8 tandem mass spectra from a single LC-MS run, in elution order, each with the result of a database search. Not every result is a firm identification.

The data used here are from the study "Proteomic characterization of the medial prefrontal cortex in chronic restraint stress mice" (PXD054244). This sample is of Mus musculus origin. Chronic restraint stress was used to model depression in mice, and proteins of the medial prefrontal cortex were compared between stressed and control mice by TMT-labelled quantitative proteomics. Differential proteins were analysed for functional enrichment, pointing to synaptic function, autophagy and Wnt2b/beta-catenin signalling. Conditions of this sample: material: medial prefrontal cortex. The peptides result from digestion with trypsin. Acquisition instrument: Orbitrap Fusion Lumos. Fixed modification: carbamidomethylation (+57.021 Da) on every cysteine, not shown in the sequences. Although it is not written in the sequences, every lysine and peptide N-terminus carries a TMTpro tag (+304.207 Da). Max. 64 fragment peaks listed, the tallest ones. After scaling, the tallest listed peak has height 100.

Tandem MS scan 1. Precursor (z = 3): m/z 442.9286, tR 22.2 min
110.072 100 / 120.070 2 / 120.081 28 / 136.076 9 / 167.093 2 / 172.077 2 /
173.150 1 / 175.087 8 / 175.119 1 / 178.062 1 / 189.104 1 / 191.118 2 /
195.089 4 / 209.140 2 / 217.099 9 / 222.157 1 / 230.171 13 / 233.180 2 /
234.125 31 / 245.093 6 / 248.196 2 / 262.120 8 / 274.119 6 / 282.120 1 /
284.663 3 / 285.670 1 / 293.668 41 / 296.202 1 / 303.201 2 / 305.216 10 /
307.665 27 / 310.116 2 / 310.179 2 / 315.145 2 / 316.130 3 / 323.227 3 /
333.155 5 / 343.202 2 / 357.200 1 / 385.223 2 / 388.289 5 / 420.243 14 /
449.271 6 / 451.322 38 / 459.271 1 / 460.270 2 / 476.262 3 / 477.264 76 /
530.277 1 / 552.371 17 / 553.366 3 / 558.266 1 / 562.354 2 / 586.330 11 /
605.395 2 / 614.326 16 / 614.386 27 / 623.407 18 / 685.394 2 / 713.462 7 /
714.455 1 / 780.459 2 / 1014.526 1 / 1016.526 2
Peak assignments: none
Putative IDs: not identified

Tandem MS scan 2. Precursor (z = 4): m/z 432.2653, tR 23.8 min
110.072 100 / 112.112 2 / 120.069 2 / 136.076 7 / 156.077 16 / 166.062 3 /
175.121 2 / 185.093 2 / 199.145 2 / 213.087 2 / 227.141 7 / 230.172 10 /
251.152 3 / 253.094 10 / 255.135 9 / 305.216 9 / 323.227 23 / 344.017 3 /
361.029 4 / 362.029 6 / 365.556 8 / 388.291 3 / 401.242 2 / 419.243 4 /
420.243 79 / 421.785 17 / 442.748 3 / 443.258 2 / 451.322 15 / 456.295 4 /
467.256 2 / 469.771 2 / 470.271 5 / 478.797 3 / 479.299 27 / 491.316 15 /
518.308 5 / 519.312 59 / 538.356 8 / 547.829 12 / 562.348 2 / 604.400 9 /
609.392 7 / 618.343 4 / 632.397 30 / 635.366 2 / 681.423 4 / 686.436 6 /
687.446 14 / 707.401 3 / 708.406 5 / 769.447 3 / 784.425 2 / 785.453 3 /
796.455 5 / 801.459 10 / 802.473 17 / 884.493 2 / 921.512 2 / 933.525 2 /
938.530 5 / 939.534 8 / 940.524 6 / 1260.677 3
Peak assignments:
305.216,whole tag
420.243,b1
451.322,y1
491.316,a2
519.312,b2
538.356,y2
547.829,y8^2+
604.400,a3
609.392,y3
632.397,b3
Putative IDs:
1. DVLVATDVASK 0.65
2. something unlisted 0.35

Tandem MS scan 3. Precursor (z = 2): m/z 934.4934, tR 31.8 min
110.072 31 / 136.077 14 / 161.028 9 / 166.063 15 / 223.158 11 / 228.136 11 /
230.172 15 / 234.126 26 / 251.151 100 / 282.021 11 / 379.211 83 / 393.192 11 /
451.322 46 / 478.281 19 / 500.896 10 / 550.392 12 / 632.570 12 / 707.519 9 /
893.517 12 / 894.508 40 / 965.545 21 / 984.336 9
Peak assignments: none
Putative IDs: no reliable match

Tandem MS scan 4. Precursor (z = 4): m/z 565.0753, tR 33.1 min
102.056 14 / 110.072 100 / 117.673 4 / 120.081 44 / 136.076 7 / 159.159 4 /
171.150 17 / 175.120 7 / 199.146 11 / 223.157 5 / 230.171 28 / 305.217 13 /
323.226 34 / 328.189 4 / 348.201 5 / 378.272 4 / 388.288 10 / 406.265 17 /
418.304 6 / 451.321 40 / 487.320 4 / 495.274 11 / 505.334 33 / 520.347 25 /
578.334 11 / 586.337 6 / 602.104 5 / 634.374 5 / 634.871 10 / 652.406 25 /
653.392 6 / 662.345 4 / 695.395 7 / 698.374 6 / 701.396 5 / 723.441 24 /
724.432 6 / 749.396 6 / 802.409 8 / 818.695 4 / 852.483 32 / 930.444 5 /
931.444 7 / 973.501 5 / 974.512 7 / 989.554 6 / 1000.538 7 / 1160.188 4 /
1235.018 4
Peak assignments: none
Putative IDs: none found

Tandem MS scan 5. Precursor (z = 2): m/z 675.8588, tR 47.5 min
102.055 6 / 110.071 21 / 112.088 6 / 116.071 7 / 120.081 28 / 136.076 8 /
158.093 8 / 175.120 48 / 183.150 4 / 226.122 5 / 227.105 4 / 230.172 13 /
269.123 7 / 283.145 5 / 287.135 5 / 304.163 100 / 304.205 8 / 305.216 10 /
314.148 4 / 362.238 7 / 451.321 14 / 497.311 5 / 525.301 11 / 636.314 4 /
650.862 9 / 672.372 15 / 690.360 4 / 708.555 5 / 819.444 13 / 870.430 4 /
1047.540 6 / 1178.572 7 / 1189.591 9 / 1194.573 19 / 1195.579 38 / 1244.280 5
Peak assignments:
102.055,imm(E)
112.088,imm(R-NH3)
120.081,imm(F)
136.076,imm(Y)
158.093,y1-NH3
175.120,y1
287.135,y2-NH3
304.163,y2
305.216,whole tag
362.238,b1
497.311,a2
525.301,b2
672.372,b3
819.444,b4
1047.540,b6
Putative IDs:
1. GYFFLDER 0.90
Calculated monoisotopic mass: 1349.6940 Da | Protein's organism: Mus musculus | Residues whose order the peaks leave open: L5-D6

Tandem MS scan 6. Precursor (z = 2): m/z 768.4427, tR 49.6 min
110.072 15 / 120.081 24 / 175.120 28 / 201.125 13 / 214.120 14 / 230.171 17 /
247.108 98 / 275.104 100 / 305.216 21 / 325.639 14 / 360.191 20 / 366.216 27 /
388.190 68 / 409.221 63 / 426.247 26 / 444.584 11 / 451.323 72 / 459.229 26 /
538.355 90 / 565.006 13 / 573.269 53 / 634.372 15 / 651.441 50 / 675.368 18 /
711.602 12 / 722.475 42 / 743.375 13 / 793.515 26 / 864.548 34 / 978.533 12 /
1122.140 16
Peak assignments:
110.072,imm(H)
305.216,whole tag
451.323,y1
538.355,y2
651.441,y3
722.475,y4
743.375,b4
793.515,y5
Putative IDs:
1. DGHEAALSK 0.90
Calculated monoisotopic mass: 1534.8601 Da | Protein's organism: Mus musculus | Residues whose order the peaks leave open: D1-E4

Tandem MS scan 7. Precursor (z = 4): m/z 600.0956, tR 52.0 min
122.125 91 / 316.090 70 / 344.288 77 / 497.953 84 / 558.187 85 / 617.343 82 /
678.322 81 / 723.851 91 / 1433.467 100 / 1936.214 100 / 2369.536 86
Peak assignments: none
Putative IDs: not identified

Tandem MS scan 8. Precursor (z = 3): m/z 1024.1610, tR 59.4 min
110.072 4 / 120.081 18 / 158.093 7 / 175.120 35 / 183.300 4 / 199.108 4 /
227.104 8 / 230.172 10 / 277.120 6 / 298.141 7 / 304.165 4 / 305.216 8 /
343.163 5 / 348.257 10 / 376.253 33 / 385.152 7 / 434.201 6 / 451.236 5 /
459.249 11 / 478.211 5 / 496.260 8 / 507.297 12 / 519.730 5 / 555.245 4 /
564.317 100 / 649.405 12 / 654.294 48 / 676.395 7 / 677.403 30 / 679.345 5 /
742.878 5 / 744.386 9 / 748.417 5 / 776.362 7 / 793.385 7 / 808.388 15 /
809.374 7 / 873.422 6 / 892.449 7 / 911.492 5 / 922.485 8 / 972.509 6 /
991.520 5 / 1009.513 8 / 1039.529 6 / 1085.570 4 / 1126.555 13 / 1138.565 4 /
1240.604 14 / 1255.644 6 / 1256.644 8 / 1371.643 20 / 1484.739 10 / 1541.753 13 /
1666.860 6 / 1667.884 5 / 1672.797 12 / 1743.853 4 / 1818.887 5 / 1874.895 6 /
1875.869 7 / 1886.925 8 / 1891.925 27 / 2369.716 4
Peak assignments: none
Putative IDs: no reliable match